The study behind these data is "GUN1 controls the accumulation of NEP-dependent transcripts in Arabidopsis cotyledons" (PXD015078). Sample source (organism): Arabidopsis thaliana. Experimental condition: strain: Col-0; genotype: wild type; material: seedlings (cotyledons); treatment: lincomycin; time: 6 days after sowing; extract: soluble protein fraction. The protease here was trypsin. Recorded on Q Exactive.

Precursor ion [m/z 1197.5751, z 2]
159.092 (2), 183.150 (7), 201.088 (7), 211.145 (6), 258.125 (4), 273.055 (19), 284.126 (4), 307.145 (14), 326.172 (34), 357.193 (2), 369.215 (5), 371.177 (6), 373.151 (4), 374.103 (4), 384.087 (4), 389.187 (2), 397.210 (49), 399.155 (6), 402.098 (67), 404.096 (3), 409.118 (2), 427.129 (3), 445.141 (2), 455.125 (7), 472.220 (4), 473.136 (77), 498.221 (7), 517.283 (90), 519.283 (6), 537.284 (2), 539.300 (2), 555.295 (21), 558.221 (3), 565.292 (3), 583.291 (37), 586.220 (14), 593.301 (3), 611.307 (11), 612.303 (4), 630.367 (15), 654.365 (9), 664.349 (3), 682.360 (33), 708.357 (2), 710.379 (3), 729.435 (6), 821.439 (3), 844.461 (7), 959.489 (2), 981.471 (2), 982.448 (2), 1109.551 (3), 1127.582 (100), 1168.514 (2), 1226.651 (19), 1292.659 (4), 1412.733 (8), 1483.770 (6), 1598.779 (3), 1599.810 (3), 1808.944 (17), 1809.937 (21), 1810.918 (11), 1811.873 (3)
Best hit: C[Pyro-carbamidomethyl]EEAIPLDAWVPADDVLPLC[Carbamidomethyl]K
Confidence: 0.75
Next best: none
Ion assignments: 307.15 = y2+; 517.28 = y4+; 630.37 = y5+; 729.44 = y6+; 844.46 = y7+; 959.49 = y8+; 1127.58 = y10+; 1226.65 = y11+; 1412.73 = y12+; 1483.77 = y13+; 1808.94 = y16+; 273.06 = b2+; 402.10 = b3+; 473.14 = b4+; 586.22 = b5+; 1168.51 = b10+; 555.30 = y10-H2O++; 384.09 = b3-H2O+; 455.13 = b4-H2O+; 374.10 = a3+; 445.14 = a4+; 183.15 = IP-CO internal; 201.09 = EA internal; 211.15 = IP internal; 258.13 = AW internal; 284.13 = PAD internal; 326.17 = PLD internal; 357.19 = AWV internal; 371.18 = PLC[Carbamidomethyl] internal; 373.15 = DAW internal; 397.21 = PLDA internal; 399.16 = PADD internal; 472.22 = DAWV internal; 498.22 = PADDV internal; 583.29 = PLDAW internal; 611.31 = PADDVL internal; 682.36 = PLDAWV internal; 159.09 = immonium W; 1809.94 = y16+ M+1